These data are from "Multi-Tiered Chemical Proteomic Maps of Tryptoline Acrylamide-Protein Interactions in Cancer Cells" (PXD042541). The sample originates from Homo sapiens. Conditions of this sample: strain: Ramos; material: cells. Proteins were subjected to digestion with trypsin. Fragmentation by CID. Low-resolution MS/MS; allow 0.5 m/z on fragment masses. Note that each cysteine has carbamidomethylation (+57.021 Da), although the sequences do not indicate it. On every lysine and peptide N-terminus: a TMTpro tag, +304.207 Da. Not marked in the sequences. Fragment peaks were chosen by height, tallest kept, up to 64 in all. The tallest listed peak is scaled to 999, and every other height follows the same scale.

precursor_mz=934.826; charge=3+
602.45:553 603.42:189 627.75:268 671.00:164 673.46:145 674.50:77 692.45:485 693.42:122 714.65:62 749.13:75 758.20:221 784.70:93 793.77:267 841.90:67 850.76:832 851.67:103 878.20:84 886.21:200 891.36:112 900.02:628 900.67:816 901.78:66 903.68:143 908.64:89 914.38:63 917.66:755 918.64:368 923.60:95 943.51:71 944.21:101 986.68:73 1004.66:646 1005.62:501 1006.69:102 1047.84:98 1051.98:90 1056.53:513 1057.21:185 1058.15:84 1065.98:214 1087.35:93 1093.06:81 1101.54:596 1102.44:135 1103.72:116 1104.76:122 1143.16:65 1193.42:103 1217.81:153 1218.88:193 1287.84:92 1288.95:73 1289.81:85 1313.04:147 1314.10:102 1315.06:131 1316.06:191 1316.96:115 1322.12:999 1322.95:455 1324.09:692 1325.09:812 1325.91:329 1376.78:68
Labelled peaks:
| m/z | ion |
|---|---|
| 602.45 | y6+ |
| 673.46 | y7+ |
| 917.66 | y9+ |
| 1004.66 | y10+ |
| 1103.72 | y11+ |
| 1217.81 | y12+ |
| 1056.53 | y18++ |
| 692.45 | b4+ |
| 627.75 | b6++ |
| 671.00 | b7++ |
| 714.65 | b8++ |
| 758.20 | b9++ |
| 793.77 | b10++ |
| 850.76 | b11++ |
| 900.02 | b12++ |
| 943.51 | b13++ |
| 1065.98 | b15++ |
| 1101.54 | b16++ |
| 1315.06 | b21++ |
| 986.68 | y10-H2O+ |
| 1218.88 | b19-H2O++ |
| 603.42 | y6+ iso1 |
| 693.42 | b4+ iso1 |
| 918.64 | y9+ iso1 |
| 1005.62 | y10+ iso1 |
Putative peptide: NTGDKESSSANVSPFAPGVSSR
Probability correct: 99%
Modifications: only the fixed ones; Molecular formula: C106[13C]14H194N30[15N]4O42; Theoretical neutral mass: 2801.4441 Da; Bonds covered: 12 of 21; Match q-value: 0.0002; From protein: HEAT repeat-containing protein 5B (HEATR5B, Q9P2D3); Location: 1111-1132